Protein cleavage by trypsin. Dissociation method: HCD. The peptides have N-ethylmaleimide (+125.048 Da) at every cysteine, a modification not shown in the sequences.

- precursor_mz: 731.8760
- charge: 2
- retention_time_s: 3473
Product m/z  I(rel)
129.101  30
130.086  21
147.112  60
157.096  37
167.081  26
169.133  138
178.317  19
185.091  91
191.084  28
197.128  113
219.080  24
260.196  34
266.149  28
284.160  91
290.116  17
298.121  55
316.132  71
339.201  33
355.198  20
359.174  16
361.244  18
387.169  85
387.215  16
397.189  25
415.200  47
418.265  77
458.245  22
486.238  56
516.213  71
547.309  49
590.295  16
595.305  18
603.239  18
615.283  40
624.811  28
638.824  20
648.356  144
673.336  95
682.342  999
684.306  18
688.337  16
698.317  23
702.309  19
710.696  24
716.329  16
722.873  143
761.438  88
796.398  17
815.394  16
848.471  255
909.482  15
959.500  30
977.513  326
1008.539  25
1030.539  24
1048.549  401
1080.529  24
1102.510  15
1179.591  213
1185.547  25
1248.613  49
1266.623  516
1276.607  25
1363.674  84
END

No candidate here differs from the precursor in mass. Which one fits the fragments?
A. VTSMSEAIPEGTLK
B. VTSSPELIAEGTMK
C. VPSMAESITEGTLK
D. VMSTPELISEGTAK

Answer: C, VPSMAESITEGTLK. How many b and y ions match? 8 for A, 3 for B, 23 for C and 3 for D.

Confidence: 99%
Marked peaks: 147.112 [y1], 260.196 [y2], 361.244 [y3], 418.265 [y4], 547.309 [y5], 648.356 [y6], 761.438 [y7], 848.471 [y8], 977.513 [y9], 1048.549 [y10], 1179.591 [y11], 590.295 [y11^2], 1266.623 [y12], 1363.674 [y13], 682.342 [y13^2], 197.128 [b2], 284.160 [b3], 415.200 [b4], 486.238 [b5], 615.283 [b6], 702.309 [b7], 815.394 [b8], 1102.510 [b11], 129.101 [y1-H2O], 130.086 [y1-NH3], 959.500 [y9-H2O], 1030.539 [y10-H2O], 1248.613 [y12-H2O], 624.811 [y12-H2O^2], 673.336 [y13-H2O^2], 266.149 [b3-H2O], 397.189 [b4-H2O], 684.306 [b7-H2O], 1185.547 [b12-H2O], 169.133 [a2], 458.245 [a5], 722.873 [p-H2O^2], 157.096 [int PS-CO], 167.081 [int PS-H2O], 185.091 [int PS], 191.084 [int SM-CO], 219.080 [int SM], 290.116 [int SMA], 298.121 [int PSM-H2O], 316.132 [int PSM], 387.169 [int PSMA], 516.213 [int PSMAE], 603.239 [int PSMAES]